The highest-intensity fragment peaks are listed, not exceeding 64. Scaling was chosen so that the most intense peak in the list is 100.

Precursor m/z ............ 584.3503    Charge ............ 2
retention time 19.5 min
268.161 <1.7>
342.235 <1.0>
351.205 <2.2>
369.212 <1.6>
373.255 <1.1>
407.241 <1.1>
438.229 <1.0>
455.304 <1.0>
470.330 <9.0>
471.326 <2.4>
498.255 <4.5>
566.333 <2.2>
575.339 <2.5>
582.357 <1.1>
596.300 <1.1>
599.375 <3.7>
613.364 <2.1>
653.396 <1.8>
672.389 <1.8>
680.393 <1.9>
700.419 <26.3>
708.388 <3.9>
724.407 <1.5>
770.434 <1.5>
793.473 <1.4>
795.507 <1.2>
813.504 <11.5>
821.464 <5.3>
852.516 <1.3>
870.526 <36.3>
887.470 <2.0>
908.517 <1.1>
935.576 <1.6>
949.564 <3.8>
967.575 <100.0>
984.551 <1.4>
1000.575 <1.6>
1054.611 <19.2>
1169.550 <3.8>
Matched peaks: 369.212 = internal PGLT, 470.330 = y4, 498.255 = internal PGLTE, 575.339 = p-H2O 2+, 582.357 = y5-NH3, 599.375 = y5, 700.419 = y6, 795.507 = y7-H2O, 813.504 = y7, 852.516 = y8-H2O, 870.526 = y8, 908.517 = b9, 949.564 = y9-H2O, 967.575 = y9, 1054.611 = y10
Shortlist:
1. ISPGLTEPLLK (prob. 99%)
PTMs: none; Molecular formula: C54H94N12O16; Calculated mass: 1166.6911 Da; Precursor mass error: -4.3 ppm; Bond coverage: 8 of 10; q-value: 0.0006

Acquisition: Enzymatic digestion was performed using trypsin. The peptides were measured on timsTOF Pro.